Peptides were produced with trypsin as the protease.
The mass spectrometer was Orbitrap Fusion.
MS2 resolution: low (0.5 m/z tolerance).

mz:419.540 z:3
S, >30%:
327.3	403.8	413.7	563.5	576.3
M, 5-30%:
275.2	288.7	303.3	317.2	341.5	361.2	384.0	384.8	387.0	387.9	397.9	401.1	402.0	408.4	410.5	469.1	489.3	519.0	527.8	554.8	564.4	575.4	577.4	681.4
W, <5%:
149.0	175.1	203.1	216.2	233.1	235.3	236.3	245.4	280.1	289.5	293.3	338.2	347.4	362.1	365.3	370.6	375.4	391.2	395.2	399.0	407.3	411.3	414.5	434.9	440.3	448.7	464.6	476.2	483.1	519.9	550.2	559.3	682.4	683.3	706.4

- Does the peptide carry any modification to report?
  No, nothing to report.

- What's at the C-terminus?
  Arginine (R).

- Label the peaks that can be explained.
  y3 +GER	361.2
y4 +Q	489.3
y5 +S	576.3
y5++	288.7
y6++ +V	338.2
y9++ +EHL	527.8
y10++ +A	563.5
b2 +MA	203.1
b6	681.4
b6++	341.5
y9-H2O++	519.0
precursor-H2O+++	413.7
y3 isotope	362.1
y5 isotope	577.4
b6 isotope	682.4

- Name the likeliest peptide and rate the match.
  MAEHLVSQGER, 0.99

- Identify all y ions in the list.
  y3, y4, y5, y6, y9 and y10.